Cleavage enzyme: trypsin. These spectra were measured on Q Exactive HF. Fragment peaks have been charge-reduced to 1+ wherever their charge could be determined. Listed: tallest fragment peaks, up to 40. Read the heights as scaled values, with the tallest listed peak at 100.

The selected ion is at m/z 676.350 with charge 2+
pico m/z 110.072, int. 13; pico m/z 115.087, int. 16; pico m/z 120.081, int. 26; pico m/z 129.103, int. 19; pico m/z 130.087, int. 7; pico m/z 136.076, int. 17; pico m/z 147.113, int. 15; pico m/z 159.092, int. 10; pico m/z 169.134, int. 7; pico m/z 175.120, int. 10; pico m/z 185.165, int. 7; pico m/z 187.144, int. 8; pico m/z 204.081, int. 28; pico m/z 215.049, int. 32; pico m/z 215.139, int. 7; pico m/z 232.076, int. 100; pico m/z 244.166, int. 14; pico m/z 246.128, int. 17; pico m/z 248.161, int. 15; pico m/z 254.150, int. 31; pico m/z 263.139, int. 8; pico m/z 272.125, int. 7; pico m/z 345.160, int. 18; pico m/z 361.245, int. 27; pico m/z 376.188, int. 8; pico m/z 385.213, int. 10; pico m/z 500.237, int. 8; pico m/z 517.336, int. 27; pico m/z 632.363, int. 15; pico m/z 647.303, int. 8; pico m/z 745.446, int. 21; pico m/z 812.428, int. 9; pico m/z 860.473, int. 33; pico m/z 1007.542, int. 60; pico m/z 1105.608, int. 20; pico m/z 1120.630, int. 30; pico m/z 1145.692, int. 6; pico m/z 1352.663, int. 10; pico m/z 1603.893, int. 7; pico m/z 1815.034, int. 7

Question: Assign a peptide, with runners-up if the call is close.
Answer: AC(cam)LFDLDGVLTK [0.99]

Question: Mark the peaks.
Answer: 120.081 immonium F | 129.103 y1-H2O | 130.087 y1-NH3 | 147.113 y1 | 187.144 internal LT-CO | 204.081 a2 | 215.139 internal LT | 232.076 b2 | 248.161 y2 | 272.125 internal DGV | 345.160 b3 | 361.245 y3 | 376.188 internal LFD | 517.336 y5 | 632.363 y6 | 745.446 y7 | 860.473 y8 | 1007.542 y9 | 1120.630 y10

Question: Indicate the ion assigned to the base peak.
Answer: That's b2 at m/z 232.076, in other words the first 2 residues (AC), charge 1+.